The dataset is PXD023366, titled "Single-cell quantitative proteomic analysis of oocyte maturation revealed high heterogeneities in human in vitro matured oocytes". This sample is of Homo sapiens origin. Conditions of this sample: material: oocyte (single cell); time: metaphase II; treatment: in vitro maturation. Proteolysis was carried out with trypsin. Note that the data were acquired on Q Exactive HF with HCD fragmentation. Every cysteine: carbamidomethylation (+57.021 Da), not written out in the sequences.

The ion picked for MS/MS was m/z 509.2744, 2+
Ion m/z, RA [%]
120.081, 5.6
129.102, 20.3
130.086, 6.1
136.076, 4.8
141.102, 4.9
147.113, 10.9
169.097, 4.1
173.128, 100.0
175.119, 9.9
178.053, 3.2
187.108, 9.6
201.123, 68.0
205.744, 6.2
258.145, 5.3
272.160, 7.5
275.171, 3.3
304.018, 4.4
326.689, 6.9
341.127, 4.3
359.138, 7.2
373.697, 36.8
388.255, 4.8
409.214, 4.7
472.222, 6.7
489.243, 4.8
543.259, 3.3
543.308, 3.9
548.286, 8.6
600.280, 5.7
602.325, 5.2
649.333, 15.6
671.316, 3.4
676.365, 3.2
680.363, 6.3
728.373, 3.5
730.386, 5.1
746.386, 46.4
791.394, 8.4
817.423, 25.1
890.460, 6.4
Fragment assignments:
y1-H2O: 129.102
y1-NH3: 130.086
AP-CO internal: 141.102
y1: 147.113
AP internal: 169.097
a2: 173.128
b2: 201.123
y2-NH3: 258.145
b3: 272.160
y2: 275.171
PTC-H2O internal: 341.127
PTC internal: 359.138
y6²⁺: 373.697
y3: 388.255
y7²⁺: 409.214
PTCL internal: 472.222
y4: 548.286
PTCLQ internal: 600.280
y5: 649.333
y6-H2O: 728.373
y6: 746.386
y7: 817.423
Peptide: SLAPTCLQK - 99%
Modifications: only the fixed ones
Precursor error: +1.7 ppm
Bond coverage: 7 of 8
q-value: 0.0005
Protein: Astacin-like metalloendopeptidase (ASTL, Q6HA08)
Protein positions: 167-175
Protein's organism: Homo sapiens
Precursor neutral mass: 1016.534 Da
Cleavage: one end was not made by the enzyme
Residues whose order the peaks leave open: S1-L2